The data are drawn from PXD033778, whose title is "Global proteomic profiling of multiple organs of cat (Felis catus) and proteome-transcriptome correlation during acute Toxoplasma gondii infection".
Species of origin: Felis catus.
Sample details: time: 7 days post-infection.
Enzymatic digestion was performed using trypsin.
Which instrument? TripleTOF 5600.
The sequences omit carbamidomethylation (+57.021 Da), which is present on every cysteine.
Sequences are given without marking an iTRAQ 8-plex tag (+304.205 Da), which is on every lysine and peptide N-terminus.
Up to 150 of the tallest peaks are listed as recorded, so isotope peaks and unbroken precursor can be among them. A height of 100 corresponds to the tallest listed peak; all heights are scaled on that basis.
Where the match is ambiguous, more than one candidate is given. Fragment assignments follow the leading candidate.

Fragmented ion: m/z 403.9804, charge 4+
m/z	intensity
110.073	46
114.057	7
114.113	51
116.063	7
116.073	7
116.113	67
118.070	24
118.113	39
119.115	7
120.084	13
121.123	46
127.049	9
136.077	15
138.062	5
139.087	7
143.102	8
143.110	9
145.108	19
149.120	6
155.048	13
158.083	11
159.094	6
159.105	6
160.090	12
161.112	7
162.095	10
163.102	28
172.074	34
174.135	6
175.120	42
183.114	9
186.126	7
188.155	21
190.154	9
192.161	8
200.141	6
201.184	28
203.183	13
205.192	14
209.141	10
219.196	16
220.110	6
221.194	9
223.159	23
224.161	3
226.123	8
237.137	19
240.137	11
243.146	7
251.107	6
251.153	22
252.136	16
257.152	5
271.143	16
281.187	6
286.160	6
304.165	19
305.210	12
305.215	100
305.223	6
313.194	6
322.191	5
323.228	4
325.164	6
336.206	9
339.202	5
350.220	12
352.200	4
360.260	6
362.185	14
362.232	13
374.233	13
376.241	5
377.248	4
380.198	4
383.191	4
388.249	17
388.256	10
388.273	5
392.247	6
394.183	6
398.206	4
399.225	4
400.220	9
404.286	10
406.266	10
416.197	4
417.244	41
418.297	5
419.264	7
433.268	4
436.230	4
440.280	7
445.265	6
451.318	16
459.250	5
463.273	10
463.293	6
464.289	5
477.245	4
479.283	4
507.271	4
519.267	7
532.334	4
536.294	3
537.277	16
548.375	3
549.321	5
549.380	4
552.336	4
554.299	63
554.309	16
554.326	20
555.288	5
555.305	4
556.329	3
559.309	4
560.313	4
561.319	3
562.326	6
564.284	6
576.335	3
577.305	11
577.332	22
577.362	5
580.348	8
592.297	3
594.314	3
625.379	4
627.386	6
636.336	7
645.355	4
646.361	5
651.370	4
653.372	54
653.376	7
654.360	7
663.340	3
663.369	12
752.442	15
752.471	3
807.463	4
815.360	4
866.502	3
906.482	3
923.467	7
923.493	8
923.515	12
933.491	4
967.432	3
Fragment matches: 175.12 [y(1)] | 304.17 [y(2)] | 417.24 [y(3)] | 554.31 [y(4)] | 653.37 [y(5)] | 752.44 [y(6)] | 866.50 [y(7)] | 923.52 [y(8)] | 406.27 [b(1)] | 463.27 [b(2)] | 577.33 [b(3)] | 400.22 [y(3)-NH3] | 536.29 [y(4)-H2O] | 537.28 [y(4)-NH3] | 636.34 [y(5)-NH3] | 906.48 [y(8)-NH3] | 445.27 [b(2)-H2O] | 559.31 [b(3)-H2O] | 549.32 [a(3)] | 271.14 [GNV internal] | 336.21 [VVH internal] | 350.22 [VHI internal] | 362.19 [HIE-H2O internal] | 380.20 [HIE internal] | 110.07 [immonium H] | 305.22 [cleaved tag] | 114.11 [reporter] | 116.11 [reporter] | 118.11 [reporter] | 119.12 [reporter] | 121.12 [reporter]
Peptide: TGNLGNVVHIER (99%)
Error: -4.6 ppm
Share of listed intensity explained: 40%
Backbone bonds with an ion: 11 of 11
Residues the ladder does not order: none